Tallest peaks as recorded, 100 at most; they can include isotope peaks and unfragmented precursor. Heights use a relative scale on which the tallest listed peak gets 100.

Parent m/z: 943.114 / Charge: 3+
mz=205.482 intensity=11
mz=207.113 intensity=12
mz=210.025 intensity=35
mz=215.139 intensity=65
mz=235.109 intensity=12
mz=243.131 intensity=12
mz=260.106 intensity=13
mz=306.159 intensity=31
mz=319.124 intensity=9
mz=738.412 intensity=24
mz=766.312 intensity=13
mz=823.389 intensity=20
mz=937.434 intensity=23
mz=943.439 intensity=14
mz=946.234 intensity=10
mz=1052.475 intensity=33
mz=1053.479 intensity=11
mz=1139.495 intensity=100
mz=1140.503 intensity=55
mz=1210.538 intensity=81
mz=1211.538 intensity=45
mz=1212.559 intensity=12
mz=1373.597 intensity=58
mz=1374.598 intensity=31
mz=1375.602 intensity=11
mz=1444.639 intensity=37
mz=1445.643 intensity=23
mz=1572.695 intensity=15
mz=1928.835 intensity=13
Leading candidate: ELPRELKEEMQAYASDNSSTLEMR (prob. 0.90)
Modified residues: none
Molecular formula: C117H191N33O44S2
Cleavages seen: 11 of 23
Protein match: Uncharacterized protein (LtaPh_3654300, A0A640KW84)
Species: Leishmania tarentolae
Observed mass: 2826.320 Da
Peak annotations: 306.159 (y2 +MR), 823.389 (y7), 937.434 (y8 +N), 1052.475 (y9 +D), 1139.495 (y10 +S), 1210.538 (y11 +A), 1373.597 (y12 +Y), 1444.639 (y13 +A), 1572.695 (y14 +Q), 243.131 (b2 +EL), 738.412 (b6), 215.139 (a2), 207.113 (int AY-CO), 235.109 (int AY), 260.106 (int MQ), 1053.479 (y9 isotope), 1140.503 (y10 isotope), 1211.538 (y11 isotope), 1374.598 (y12 isotope), 1375.602 (y12 2nd isotope), 1445.643 (y13 isotope)

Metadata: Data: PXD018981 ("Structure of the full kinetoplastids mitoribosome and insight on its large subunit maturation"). Species listed for the study: Leishmania tarentolae and Trypanosoma cruzi cruzi. enzyme=trypsin. Instrument: Q Exactive; fragmentation: HCD.